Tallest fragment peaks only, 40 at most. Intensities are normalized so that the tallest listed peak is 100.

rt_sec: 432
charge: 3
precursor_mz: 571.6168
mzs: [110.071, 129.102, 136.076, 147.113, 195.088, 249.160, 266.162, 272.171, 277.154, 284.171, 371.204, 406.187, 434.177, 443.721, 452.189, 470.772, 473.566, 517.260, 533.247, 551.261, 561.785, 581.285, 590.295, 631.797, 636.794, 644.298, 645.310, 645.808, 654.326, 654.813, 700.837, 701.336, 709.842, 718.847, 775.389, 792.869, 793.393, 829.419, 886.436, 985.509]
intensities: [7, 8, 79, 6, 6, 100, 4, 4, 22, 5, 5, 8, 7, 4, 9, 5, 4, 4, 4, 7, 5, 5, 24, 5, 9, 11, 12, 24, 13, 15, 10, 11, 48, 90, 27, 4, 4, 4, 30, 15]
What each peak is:
147.113	y1
284.171	y2
371.204	y3
644.298	y6
829.419	y8
886.436	y9
443.721	y9++
985.509	y10
561.785	y11++
590.295	y12++
654.326	y13++
718.847	y14++
775.389	y15++
517.260	y15+++
277.154	b2
129.102	y1-H2O
266.162	y2-H2O
581.285	y12-H2O++
645.808	y13-NH3++
709.842	y14-H2O++
249.160	a2
195.088	internal GH
452.189	internal EQGH
110.071	imm H
136.076	imm Y
First choice: YIEQGHVGGKGSESHK
Confidence: very high
Close rivals: none
Formula: C73H113N23O25; Theoretical neutral mass: 1711.8278 Da; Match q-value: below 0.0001; From protein: Putative K(+)-stimulated pyrophosphate-energized sodium pump (hppA, B2ULG2); Residues: 683-698; Taxon: Akkermansia muciniphila; Precursor neutral mass: 1711.829 Da

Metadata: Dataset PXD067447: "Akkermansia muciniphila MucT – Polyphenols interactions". The biological material was derived from Akkermansia muciniphila ATCC BAA-835. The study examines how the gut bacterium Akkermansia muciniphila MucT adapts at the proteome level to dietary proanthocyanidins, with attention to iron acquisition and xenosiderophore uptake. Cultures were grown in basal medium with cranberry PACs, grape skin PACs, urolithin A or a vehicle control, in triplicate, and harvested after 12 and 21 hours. Sample conditions: strain: MucT (ATCC BAA-835); material: cells; medium: basal medium; treatment: vehicle control; time: 12 h. Protease used: trypsin. Instrument used: Orbitrap Exploris 480. Fragmentation used: HCD.